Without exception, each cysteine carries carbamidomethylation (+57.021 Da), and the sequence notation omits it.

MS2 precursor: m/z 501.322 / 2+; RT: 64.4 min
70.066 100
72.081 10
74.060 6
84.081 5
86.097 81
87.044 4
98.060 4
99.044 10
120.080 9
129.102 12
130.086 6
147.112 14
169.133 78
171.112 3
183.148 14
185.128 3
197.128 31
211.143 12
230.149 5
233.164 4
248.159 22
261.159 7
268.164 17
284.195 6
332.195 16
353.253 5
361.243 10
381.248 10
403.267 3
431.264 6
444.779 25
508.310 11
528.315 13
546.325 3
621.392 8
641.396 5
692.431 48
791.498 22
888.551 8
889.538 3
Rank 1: IPVALFITK [0.99]
Modifications: none
Molecular formula: C50H84N10O11
Monoisotopic mass: 1000.6321 Da
Matched intensity: 96%
Organism: Nitrospira moscoviensis
Order taken from the database: none
Ion assignments:
m/z 70.066: immonium P
m/z 72.081: immonium V
m/z 74.060: immonium T
m/z 84.081: immonium K-NH3
m/z 86.097: immonium L/I
m/z 120.080: immonium F
m/z 129.102: y1-H2O+
m/z 130.086: y1-NH3+
m/z 147.112: y1+
m/z 169.133: internal PV-CO
m/z 171.112: internal VA
m/z 183.148: a2+
m/z 185.128: internal AL
m/z 197.128: internal PV
m/z 211.143: b2+
m/z 230.149: y2-H2O+
m/z 233.164: internal LF-CO
m/z 248.159: y2+
m/z 261.159: internal LF
m/z 268.164: internal PVA
m/z 284.195: internal VAL
m/z 332.195: internal ALF
m/z 353.253: a4+
m/z 361.243: y3+
m/z 381.248: b4+
m/z 431.264: internal VALF
m/z 444.779: y8++
m/z 508.310: y4+
m/z 528.315: internal PVALF
m/z 621.392: y5+
m/z 641.396: b6+
m/z 692.431: y6+
m/z 791.498: y7+
m/z 888.551: y8+

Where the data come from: Taxonomy: Nitrospira moscoviensis. Sample conditions: run type: fraction series; strain: M-1; genome: NZ_CP011801.1; material: cells; medium: NOB mineral salts medium with nitrite; setting: membrane bioreactor, steady state; extract: soluble protein fraction, high pH reversed-phase fractionated; fraction: high pH fraction 8. Proteolysis was carried out with trypsin. Instrument used: Q Exactive.